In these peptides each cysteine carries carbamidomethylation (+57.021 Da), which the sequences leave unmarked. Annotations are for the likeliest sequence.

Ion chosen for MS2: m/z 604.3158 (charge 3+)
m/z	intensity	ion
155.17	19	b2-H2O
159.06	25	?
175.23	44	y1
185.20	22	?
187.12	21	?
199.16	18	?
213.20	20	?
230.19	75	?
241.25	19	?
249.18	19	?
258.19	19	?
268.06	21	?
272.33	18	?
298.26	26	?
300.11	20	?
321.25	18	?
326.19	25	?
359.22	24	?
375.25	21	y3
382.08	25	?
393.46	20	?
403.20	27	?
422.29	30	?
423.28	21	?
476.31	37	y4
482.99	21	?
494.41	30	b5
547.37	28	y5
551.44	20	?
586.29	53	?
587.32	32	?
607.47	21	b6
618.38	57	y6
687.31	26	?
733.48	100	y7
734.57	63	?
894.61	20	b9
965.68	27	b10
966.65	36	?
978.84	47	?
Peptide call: TAHLALTGEAIDAATAER
How sure: 99%
Other possibilities: -
Modifications: none; Mass error: +1.9 ppm; Matched intensity: 33%; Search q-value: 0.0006; Neutral mass: 1809.926 Da; Residues whose order the peaks leave open: T1-A5, T7-E9, A16-E17

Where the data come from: Enzyme used for proteolysis: trypsin. Spectra were acquired by HCD fragmentation. Fragment m/z values are accurate only to about 0.5.